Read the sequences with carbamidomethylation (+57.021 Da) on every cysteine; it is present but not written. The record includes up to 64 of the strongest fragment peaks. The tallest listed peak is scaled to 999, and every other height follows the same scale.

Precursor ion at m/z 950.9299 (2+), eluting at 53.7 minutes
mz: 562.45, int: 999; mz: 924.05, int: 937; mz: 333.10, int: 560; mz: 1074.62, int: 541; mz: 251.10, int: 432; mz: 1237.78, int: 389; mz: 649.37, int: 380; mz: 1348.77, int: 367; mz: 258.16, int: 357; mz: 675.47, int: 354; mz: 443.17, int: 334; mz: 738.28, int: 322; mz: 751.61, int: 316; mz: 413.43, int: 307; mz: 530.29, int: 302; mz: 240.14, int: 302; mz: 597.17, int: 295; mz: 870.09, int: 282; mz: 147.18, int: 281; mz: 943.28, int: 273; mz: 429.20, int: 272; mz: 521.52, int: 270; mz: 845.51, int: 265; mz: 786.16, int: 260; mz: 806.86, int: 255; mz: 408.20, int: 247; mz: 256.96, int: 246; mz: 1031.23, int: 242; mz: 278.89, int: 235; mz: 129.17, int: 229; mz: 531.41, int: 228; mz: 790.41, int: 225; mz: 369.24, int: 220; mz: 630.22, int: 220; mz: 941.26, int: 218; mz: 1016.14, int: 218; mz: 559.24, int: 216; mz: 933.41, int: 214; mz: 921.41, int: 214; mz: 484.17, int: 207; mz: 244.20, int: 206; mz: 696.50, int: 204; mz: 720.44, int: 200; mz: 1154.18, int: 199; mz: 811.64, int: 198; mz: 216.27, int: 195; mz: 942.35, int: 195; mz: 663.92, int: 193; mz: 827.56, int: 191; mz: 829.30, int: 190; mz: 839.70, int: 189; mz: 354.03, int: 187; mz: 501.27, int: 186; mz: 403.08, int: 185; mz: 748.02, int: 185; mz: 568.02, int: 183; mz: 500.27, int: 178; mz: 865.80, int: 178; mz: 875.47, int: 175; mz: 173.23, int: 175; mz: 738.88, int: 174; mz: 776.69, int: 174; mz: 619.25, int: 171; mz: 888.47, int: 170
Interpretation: DYEQQYNDGLITQGEK, 99%
Molecular formula: C81H121N21O32
Monoisotopic mass: 1899.8487 Da
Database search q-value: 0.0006
Organism: Methylorubrum extorquens
Precursor neutral mass: 1899.845 Da
Order not shown by the fragments: D1-E3, N7-D8, G9-L10, T12-Q13, G14-E15
Assignments: y1-18 129.17 | y1 147.18 | a2 251.10 | y3 333.10 | b3 408.20 | y5 562.45 | y6 675.47 | y8-18 or b6 827.56 | y8 845.51 | y10 1074.62 | y11 1237.78

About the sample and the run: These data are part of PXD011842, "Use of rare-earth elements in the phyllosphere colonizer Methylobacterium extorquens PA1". Sampled organism(s): Methylorubrum extorquens PA1. Experimental condition: strain: PA1; material: bacterial cells; setting: in planta (Arabidopsis thaliana phyllosphere). The protein sample was treated with trypsin for digestion. Mass spectrometer: Orbitrap Fusion. Fragmentation method: HCD. Low-resolution MS/MS; allow 0.5 m/z on fragment masses.